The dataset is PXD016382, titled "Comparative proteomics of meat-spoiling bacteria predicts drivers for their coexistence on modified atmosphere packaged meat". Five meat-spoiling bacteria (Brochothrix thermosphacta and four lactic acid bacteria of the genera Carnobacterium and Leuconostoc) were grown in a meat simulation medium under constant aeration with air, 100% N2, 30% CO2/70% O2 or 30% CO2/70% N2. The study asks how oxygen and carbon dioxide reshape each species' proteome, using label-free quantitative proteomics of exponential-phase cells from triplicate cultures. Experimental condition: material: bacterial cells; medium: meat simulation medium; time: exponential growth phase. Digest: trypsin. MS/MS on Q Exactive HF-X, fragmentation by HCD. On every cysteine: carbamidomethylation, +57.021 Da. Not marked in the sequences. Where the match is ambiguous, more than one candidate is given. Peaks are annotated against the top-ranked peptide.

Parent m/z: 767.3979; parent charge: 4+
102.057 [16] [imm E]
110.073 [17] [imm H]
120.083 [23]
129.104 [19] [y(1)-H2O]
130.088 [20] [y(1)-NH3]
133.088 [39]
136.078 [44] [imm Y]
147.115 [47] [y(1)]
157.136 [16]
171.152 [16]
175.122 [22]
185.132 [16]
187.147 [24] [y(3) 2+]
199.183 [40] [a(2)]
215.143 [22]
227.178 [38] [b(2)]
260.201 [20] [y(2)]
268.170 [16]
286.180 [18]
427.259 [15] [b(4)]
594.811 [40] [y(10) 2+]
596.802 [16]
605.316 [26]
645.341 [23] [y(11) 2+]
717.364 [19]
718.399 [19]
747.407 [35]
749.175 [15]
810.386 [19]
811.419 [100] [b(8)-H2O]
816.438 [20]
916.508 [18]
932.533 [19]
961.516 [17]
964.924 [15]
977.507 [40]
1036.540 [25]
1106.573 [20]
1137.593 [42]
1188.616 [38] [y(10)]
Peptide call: ILEAMGVDYIDESEVLTPADEEHHLLK (prob. 0.90)
PTMs: none
Chemical formula: C135H212N32O47S
Precursor mass error: +23.5 ppm
Bond coverage: 7 of 26
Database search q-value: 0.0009
From protein: Pyridoxal 5'-phosphate synthase subunit PdxS (pdxS, A0A1D2KR74)
Position in protein: 93-119
Protein's organism: Brochothrix thermosphacta
Precursor neutral mass: 3065.562 Da
Order not shown by the fragments: E3-A4, M5-L16, P18-H24